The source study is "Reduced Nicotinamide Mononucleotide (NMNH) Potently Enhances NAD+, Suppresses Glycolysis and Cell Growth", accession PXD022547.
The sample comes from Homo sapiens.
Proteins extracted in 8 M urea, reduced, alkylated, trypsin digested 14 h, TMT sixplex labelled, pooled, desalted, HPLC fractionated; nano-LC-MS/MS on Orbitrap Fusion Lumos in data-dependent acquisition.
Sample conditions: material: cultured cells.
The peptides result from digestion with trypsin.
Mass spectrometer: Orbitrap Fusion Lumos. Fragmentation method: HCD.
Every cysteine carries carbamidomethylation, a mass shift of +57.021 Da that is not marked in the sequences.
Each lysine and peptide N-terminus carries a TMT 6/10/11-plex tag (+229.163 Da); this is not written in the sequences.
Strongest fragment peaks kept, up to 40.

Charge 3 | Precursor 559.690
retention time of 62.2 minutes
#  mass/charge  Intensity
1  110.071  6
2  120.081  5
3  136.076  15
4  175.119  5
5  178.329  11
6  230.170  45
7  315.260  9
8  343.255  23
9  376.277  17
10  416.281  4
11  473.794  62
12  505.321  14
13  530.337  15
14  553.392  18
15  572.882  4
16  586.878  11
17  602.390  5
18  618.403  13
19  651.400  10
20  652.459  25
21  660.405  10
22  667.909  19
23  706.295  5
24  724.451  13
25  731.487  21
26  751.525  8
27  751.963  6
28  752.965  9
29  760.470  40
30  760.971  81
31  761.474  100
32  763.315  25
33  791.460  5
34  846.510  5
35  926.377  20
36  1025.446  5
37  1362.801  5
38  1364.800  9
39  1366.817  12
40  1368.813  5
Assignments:
473.794 b4 2+
230.170 tag ion
343.255 b1
731.487 y4
667.909 y7 2+
376.277 y1
530.337 b5 2+
505.321 y2
618.403 y3
586.878 b6 2+
651.400 b7 2+
315.260 a1
602.390 y6 2+
846.510 y5
416.281 b3 2+
ID: IMKDILEK, 0.99
Modified residues: only the fixed ones
Elemental formula: C68[13C]12H140N13[15N]3O19S
Bond coverage: 7 of 7
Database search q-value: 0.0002
Protein match: Heat shock protein HSP 90-alpha (HSP90AA1, P07900)
Residues: 574-581
Organism: Homo sapiens
Stretches of unproven order: none